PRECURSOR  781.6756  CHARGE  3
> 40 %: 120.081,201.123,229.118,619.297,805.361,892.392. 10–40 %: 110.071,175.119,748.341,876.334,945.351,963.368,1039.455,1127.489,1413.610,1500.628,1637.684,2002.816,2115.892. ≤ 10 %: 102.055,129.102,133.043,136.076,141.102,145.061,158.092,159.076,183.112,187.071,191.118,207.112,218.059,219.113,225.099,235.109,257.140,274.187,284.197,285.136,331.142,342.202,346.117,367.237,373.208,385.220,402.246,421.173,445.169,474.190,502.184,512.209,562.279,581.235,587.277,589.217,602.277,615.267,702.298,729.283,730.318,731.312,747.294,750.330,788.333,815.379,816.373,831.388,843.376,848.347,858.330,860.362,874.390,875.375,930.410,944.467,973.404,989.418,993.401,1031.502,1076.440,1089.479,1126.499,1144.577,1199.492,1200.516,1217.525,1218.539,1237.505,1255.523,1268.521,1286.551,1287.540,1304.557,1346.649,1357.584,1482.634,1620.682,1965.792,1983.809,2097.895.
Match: DLLGC[Carbamidomethyl]FHSGTESFSGEGC[Carbamidomethyl]QVR - 0.99
Modifications: carbamidomethylation on C5 and carbamidomethylation on C18 | Chemical formula: C97H147N29O35S2 | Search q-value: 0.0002
Fragment ions: 175.119 is y1, 274.187 is y2, 402.246 is y3, 562.279 is y4, 619.297 is y5, 748.341 is y6, 805.361 is y7, 892.392 is y8, 1039.455 is y9, 1126.499 is y10, 1255.523 is y11, 1413.610 is y13, 1500.628 is y14, 1637.684 is y15, 229.118 is b2, 342.202 is b3, 843.376 is b7, 930.410 is b8, 1217.525 is b11, 1304.557 is b12, 158.092 is y1-NH3, 385.220 is y3-NH3, 602.277 is y5-NH3, 731.312 is y6-NH3, 788.333 is y7-NH3, 874.390 is y8-H2O, 875.375 is y8-NH3, 1482.634 is y14-H2O, 1620.682 is y15-NH3, 1983.809 is y18-H2O, 2097.895 is y19-NH3, 1286.551 is b12-H2O, 1076.440 is b20-NH3^2+, 201.123 is a2, 145.061 is SG internal, 159.076 is GT internal, 187.071 is GE internal, 207.112 is SF-CO internal, 218.059 is GC[Carbamidomethyl] internal, 225.099 is HS internal, 235.109 is SF internal, 257.140 is FH-CO internal, 284.197 is LLG internal, 285.136 is FH internal, 331.142 is LGC[Carbamidomethyl] internal, 346.117 is GC[Carbamidomethyl]Q internal, 421.173 is FSGE internal, 502.184 is GC[Carbamidomethyl]FH internal, 102.055 is Imm-E, 110.071 is Imm-H, 120.081 is Imm-F, 133.043 is Imm-C(cam)

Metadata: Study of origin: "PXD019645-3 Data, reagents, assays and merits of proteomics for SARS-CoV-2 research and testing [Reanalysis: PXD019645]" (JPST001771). Protease: trypsin. Spectra from Orbitrap Fusion Lumos.